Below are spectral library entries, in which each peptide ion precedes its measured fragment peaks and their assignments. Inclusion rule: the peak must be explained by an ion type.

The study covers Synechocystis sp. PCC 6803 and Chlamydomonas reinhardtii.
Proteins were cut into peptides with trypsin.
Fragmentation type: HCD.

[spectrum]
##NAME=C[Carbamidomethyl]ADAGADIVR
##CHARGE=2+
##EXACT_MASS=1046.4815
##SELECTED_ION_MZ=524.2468
133.0429/36 <a1> | 175.1188/20 <y1> | 204.0804/79 <a2> | 232.0738/21 <b2> |
347.1008/42 <b3> | 387.2716/26 <y3> | 630.3556/59 <y6> | 701.3917/78 <y7> |
816.4208/100 <y8>
Certainty: 99%

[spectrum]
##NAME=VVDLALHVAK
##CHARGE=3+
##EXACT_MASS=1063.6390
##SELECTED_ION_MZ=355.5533
171.1490/65 <a2> | 201.1231/100 <y2-NH3> | 215.1030/11 <int VD> | 229.1179/27 <int DL> |
237.1341/29 <int HV> | 251.1492/18 <int LH> | 317.2172/14 <y3> | 322.1864/21 <int ALH> |
421.2547/26 <int ALHV> | 454.2728/25 <y4> | 567.3613/24 <y5> | 638.3959/47 <y6> |
751.4835/24 <y7> | 866.5118/12 <y8>
Certainty: 99%

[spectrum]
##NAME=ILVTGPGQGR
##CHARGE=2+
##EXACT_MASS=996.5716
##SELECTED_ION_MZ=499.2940
199.1808/62 <a2> | 227.1755/54 <b2> | 514.2720/17 <y5> | 571.2930/39 <y6> |
672.3398/79 <y7> | 771.4102/100 <y8> | 884.4880/15 <y9>
Certainty: 99%

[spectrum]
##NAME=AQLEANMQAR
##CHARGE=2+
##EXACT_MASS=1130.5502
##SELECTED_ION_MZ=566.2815
175.1186/6 <y1> | 183.0760/34 <b2-NH3> | 200.1031/46 <b2> | 215.1392/7 <int LE-CO> |
243.1346/9 <int LE> | 619.2966/16 <y5> | 690.3319/52 <y6> | 819.3751/64 <y7> |
932.4586/100 <y8> | 1043.4977/7 <y9-NH3>
Certainty: 99%